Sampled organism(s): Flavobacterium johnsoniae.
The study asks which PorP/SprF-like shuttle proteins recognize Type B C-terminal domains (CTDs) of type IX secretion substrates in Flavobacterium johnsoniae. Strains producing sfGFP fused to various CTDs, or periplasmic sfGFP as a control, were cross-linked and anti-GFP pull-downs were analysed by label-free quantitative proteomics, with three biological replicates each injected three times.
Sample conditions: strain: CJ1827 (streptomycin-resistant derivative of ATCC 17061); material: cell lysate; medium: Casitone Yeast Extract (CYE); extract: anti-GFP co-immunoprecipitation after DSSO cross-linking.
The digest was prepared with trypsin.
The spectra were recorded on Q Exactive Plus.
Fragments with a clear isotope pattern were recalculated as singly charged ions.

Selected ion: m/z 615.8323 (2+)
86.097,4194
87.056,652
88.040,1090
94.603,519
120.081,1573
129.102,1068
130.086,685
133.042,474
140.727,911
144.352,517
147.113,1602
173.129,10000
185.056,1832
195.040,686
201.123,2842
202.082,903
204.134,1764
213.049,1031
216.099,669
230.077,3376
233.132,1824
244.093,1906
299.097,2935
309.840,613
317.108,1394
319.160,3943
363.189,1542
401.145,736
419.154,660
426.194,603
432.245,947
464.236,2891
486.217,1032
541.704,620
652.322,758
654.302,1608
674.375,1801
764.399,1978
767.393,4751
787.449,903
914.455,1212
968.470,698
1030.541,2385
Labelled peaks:
- 147.113: y1 +K
- 204.134: y2 +G
- 319.160: y3 +N(+0.98)
- 432.245: y4 +I
- 674.375: y6 +EL
- 787.449: y7 +L
- 1030.541: y9 +NE
- 201.123: b2 +SI
- 129.102: y1-18
- 130.086: y1-17
- 426.194: b4-18
- 173.129: a2
- 216.099: int. NE-28
- 244.093: int. NE
- 486.217: int. NELE
- 86.097: imm(L/I)
- 87.056: imm(N)
Peptide candidates: {"SINELELIN(+0.98)GK": "99%"}
Modified residues: deamidation on N9; Chemical formula: C53H91N13O20; Mass error: -0.2 ppm; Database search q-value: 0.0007; Source protein: Glutamine cyclotransferase (Fjoh_4569, A5FB48); Protein positions: 268-278; Species: Flavobacterium johnsoniae; Order not shown by the fragments: S1-I2, N3-E4, E6-L7